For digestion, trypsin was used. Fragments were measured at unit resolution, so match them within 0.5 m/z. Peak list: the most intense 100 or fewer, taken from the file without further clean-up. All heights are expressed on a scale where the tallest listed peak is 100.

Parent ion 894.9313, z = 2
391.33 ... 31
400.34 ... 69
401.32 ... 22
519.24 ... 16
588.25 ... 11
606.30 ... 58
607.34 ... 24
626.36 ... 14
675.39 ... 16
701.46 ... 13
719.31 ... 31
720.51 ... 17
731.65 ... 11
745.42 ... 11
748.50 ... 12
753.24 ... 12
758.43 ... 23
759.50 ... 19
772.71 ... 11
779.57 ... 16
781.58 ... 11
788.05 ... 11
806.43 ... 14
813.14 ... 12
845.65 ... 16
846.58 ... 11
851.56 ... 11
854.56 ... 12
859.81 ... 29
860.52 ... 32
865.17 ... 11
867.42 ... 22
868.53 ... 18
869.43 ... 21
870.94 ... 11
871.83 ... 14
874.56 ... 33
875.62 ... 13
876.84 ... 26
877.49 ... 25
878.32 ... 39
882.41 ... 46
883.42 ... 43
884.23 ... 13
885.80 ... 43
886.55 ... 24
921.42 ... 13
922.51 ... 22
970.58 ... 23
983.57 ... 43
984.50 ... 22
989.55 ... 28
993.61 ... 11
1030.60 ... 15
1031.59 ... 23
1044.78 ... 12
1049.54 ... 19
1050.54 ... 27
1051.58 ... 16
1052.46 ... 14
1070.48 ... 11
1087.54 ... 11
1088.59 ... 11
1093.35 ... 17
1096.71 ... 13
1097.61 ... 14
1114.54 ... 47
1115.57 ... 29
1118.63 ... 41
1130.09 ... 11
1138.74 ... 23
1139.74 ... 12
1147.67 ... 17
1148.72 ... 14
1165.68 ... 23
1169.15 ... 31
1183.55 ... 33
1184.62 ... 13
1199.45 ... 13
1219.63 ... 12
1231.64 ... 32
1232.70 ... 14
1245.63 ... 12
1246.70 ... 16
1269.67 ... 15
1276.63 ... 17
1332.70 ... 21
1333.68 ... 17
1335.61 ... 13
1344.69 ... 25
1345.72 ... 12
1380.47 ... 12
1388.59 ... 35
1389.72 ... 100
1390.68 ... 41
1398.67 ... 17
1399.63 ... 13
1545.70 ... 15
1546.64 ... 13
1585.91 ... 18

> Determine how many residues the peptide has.
A total of 15 residues.

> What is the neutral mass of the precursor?
The value is 1787.848 Da, the product of (m/z − 1.00728) and 2.

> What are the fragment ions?
391.33: y3 +FPK | 519.24: y4 +Q | 606.30: y5 +S | 719.31: y6 +L | 882.41: y7 +Y | 983.57: y8 +T | 1114.54: y9 +M | 1245.63: y10 +M | 1332.70: y11 +S | 788.05: y13²⁺ +EL | 675.39: b6 | 806.43: b7 +M | 1070.48: b9 +TY | 1183.55: b10 +L | 1398.67: b12 +SQ | 1545.70: b13 +F | 588.25: y5-H2O | 885.80: p-H2O²⁺ | 607.34: y5 M+1 | 984.50: y8 M+1 | 1115.57: y9 M+1 | 1184.62: b10 M+1 | 1333.68: y11 M+1 | 1399.63: b12 M+1 | 1546.64: b13 M+1

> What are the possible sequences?
VDELSMMTYLSQFPK 99%

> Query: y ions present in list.
y3, y4, y5, y6, y7, y8, y9, y10, y11 and y13.

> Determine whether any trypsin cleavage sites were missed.
No site was missed.